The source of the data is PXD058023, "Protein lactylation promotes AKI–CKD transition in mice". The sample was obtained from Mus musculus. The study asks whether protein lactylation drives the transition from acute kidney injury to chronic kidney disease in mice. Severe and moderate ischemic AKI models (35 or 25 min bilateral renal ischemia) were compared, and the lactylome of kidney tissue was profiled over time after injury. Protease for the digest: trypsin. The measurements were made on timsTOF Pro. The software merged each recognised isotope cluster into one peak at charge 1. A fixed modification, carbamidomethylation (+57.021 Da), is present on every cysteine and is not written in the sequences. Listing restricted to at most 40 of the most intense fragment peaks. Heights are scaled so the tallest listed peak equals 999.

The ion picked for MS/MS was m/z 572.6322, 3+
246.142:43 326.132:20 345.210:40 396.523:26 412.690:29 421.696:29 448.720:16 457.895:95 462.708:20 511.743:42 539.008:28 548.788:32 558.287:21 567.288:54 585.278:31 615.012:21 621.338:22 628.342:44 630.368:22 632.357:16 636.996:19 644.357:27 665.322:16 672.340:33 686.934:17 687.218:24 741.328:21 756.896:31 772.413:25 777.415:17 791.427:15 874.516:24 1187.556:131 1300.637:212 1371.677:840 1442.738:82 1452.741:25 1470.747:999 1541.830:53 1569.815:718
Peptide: HHHTEVTPTFIAVVQ [good]
Calculated monoisotopic mass: 1714.8791 Da
Precursor mass error: -2.5 ppm
Bond coverage: 7 of 14
From protein: Glutathione hydrolase 1 proenzyme (Ggt1, Q60928)
Cleavage: one end was not made by the enzyme
Order not fixed by the main ion series: H1-V6, P8-F10
Fragment matches: 246.142 -> y2+, 345.210 -> y3+, 741.328 -> b6+, 421.696 -> b7++, 1187.556 -> b10+, 1300.637 -> b11+, 1371.677 -> b12+, 1470.747 -> b13+, 1569.815 -> b14+, 412.690 -> b7-H2O++, 511.743 -> b9-H2O++, 585.278 -> b10-H2O++, 1452.741 -> b13-H2O+